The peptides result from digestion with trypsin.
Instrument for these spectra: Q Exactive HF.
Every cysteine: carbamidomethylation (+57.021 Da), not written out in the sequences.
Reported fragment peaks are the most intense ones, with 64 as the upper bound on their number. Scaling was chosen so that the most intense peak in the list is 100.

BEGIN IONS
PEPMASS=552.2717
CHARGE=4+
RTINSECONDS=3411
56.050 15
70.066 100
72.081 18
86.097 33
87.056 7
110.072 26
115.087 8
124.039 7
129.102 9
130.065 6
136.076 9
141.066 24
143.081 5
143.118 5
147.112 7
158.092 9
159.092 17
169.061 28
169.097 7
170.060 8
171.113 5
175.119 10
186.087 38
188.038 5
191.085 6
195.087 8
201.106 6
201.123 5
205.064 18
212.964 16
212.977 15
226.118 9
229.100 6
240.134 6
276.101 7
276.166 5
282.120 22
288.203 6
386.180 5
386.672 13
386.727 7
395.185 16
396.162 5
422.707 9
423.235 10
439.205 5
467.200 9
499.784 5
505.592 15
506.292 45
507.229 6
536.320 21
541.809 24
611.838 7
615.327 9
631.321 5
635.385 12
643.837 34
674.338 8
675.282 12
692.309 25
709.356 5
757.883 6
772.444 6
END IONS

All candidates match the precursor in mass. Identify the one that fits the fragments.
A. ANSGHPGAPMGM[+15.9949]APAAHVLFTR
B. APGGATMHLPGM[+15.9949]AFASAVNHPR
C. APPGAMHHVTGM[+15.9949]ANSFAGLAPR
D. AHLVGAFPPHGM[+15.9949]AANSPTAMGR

Option A.

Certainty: 98%
Ion assignments: 70.066 imm(P), 72.081 imm(V), 86.097 imm(L/I), 87.056 imm(N), 110.072 imm(H), 115.087 int. AA-CO, 143.081 int. AA, 158.092 a(2), 169.061 b(2)-NH3, 169.097 int. AP, 175.119 y(1), 186.087 b(2), 195.087 int. GH, 201.106 int. PM-CO, 205.064 int. GM[+15.9949], 226.118 int. PGA, 229.100 int. PM, 240.134 int. APA, 276.101 int. GM[+15.9949]A, 276.166 y(2), 282.120 int. SGH, 386.180 b(9)-H2O²⁺, 386.672 b(9)-NH3²⁺, 386.727 y(6)²⁺, 395.185 b(9)²⁺, 396.162 int. NSGH, 423.235 y(3), 439.205 a(5), 467.200 b(5), 505.592 y(14)³⁺, 506.292 y(9)²⁺, 536.320 y(4), 541.809 y(10)²⁺, 611.838 y(12)-CH4SO²⁺, 615.327 y(11)²⁺, 635.385 y(5), 643.837 y(12)²⁺, 674.338 y(20)³⁺, 675.282 b(8)-NH3, 692.309 b(8), 709.356 y(13)²⁺, 757.883 y(14)²⁺, 772.444 y(6)